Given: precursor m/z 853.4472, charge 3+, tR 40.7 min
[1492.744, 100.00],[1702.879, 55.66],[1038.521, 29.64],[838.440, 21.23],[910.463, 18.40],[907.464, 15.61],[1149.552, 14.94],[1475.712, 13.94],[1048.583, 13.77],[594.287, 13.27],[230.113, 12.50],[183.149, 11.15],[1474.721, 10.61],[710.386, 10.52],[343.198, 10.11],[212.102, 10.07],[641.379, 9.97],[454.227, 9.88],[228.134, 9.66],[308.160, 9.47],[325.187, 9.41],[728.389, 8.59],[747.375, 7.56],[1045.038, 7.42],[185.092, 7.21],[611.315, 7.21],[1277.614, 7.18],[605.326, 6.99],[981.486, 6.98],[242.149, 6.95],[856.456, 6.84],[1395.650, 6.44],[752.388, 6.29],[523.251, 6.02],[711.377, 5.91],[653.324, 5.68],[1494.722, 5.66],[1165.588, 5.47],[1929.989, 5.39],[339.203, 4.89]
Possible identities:
- QTIQSAVQPLPTQQGAGTFSENKK (90%)
Chemical formula: C110H180N32O38
Calculated monoisotopic mass: 2557.3136 Da
Explained intensity: 82%
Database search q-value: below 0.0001
From protein: Linoleate diol synthase (SMACR_09193, A0A8S9A3N1)
Stretches of unproven order: Q1-T2, Q4-A6, P9-L10, P11-Q14, G17-T18, S20-K24
Assignments: 212.102 b(2)-H2O, 228.134 internal-VQ, 230.113 b(2), 242.149 internal-IQ, 325.187 b(3)-H2O, 339.203 internal-QPL, 343.198 b(3), 454.227 b(4)-NH3, 605.326 y(5), 611.315 b(6)-H2O, 710.386 b(7)-H2O, 711.377 b(7)-NH3, 728.389 b(7), 752.388 y(6), 838.440 b(8)-H2O, 856.456 b(8), 907.464 y(17)-NH3++, 910.463 y(8), 981.486 y(9), 1038.521 y(10), 1048.583 b(10)-H2O, 1149.552 y(11)-NH3, 1277.614 y(12)-NH3, 1474.721 y(14)-H2O, 1475.712 y(14)-NH3, 1492.744 y(14), 1702.879 y(16), 1929.989 y(18)

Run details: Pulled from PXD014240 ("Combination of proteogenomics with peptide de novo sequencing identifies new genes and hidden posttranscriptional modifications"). The sample was sourced from Sordaria macrospora. Recorded for this sample: strain: R19027 (wild type); genotype: wild type; genome: PRJNA391581; material: mycelium; time: 7 days; medium: BMM liquid medium; method: trypsin digestion, pH 8. enzyme=trypsin.